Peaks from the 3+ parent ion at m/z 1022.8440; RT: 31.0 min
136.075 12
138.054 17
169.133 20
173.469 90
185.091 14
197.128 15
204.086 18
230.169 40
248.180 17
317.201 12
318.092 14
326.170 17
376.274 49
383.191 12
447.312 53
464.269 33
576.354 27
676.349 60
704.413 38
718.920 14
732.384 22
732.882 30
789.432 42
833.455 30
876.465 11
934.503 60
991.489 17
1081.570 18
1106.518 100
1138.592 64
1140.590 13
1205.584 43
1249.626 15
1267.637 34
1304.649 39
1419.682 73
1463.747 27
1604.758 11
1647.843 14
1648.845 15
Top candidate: [+229.1629]-SFPDLSDDVVDPSPVEGFTEQEAK[+229.1629]
Assignment confidence: high, 99%
Modifications: a TMT 6/10/11-plex tag on the N-terminus and a TMT 6/10/11-plex tag on K24 | Chemical formula: C130[13C]8H210N28[15N]2O48 | Mass error: -0.7 ppm | Bond coverage: 20 of 23 | Source protein: Sec39 domain-containing protein (CTHT_0065010, G0SG47) | Protein positions: 69-92 | Precursor neutral mass: 3065.510 Da
Annotated peaks:
136.075 12 ?
138.054 17 ?
169.133 20 int(PV-CO)
173.469 90 ?
185.091 14 int(PS)
197.128 15 int(PV)
204.086 18 ?
230.169 40 whole tag
248.180 17 ?
317.201 12 b1
318.092 14 int(SDD)
326.170 17 int(PDL)
376.274 49 y1
383.191 12 int(PVEG)
447.312 53 y2
464.269 33 b2
576.354 27 y3
676.349 60 b4
704.413 38 y4
718.920 14 ?
732.384 22 y11^2+
732.882 30 y11^2+ isotope
789.432 42 b5
833.455 30 y5
876.465 11 b6
934.503 60 y6
991.489 17 b7
1081.570 18 y7
1106.518 100 b8
1138.592 64 y8
1140.590 13 ?
1205.584 43 b9
1249.626 15 y9-H2O
1267.637 34 y9
1304.649 39 b10
1419.682 73 b11
1463.747 27 y11
1604.758 11 ?
1647.843 14 y13
1648.845 15 y13 isotope

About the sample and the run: The biological material was derived from Thermochaetoides thermophila. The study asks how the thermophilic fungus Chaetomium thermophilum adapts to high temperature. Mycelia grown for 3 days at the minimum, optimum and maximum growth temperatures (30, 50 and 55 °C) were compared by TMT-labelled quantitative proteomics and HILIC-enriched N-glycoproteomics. Conditions of this sample: strain: CGMCC 3.17990; material: mycelium; medium: CCM medium; time: 3 days growth; temperature: 30, 50 and 55 °C mixed in one TMT set; fraction: 4. The digestion used trypsin. Instrument: Q Exactive Plus; fragmentation: HCD.